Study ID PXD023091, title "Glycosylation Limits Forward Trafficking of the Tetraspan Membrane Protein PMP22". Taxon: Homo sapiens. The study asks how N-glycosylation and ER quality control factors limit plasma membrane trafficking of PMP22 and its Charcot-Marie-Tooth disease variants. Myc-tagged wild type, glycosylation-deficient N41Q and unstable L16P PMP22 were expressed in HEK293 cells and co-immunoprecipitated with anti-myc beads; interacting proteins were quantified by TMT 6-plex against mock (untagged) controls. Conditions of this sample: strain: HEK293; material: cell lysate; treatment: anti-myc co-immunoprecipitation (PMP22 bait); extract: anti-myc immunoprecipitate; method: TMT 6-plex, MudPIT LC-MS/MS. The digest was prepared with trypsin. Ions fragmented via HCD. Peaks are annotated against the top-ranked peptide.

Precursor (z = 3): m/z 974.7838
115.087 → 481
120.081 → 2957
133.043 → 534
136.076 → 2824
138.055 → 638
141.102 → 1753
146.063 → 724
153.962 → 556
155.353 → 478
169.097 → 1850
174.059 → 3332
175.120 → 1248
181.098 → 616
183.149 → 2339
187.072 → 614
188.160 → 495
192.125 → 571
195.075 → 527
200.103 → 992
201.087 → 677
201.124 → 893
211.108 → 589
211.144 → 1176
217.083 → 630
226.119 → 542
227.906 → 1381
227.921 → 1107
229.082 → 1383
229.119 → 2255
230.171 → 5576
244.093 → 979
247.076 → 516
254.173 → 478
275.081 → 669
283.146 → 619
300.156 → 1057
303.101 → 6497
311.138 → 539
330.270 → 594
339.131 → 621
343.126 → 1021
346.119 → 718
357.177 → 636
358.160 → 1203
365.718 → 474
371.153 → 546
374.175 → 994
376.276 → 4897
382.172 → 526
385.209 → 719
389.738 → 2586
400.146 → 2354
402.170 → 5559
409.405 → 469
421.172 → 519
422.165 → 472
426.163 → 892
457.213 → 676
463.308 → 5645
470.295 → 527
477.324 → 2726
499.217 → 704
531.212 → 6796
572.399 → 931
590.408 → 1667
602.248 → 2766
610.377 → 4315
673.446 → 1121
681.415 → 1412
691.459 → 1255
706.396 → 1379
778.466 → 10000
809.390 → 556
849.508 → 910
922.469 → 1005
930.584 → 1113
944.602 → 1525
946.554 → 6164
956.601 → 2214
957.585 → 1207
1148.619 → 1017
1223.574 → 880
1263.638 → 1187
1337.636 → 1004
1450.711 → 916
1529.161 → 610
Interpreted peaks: 376.276 y1 +K[TMT6plex] | 463.308 y2 +S | 610.377 y3 +F | 681.415 y4 +A | 778.466 y5 +P | 389.738 y5^2+ | 849.508 y6 +A | 946.554 y7 +P | 1148.619 y9 +SD | 1263.638 y10 +D | 174.059 b1 +[Acetyl]-M | 303.101 b2 +E | 402.170 b3 +V | 531.212 b4 +E | 602.248 b5 +A | 146.063 a1 | 374.175 a3 | 141.102 int(PA-CO) | 169.097 int(PA) | 187.072 int(GE) | 200.103 int(AQ) | 201.087 int(EA) | 201.124 int(EV-CO) | 211.108 int(EV-H2O) | 229.119 int(EV) | 244.093 int(QD) | 275.081 int(C[Carbamidomethyl]GG) | 300.156 int(VEA) | 346.119 int(C[Carbamidomethyl]GGA) | 357.177 int(AGEV) | 358.160 int(EVE) | 120.081 imm. F | 133.043 imm. C(cam) | 230.171 cleaved tag
Hits:
1) [Acetyl]-MEVEAVC[Carbamidomethyl]GGAGEVEAQDSDPAPAFSK[TMT6plex]	firm
Chemical formula: C120[13C]4H193N30[15N]O46S2
Calculated mass: 2921.3262 Da
From protein: Replication factor C subunit 2 (RFC2, P35250)
Position in protein: 1-26
Species: Homo sapiens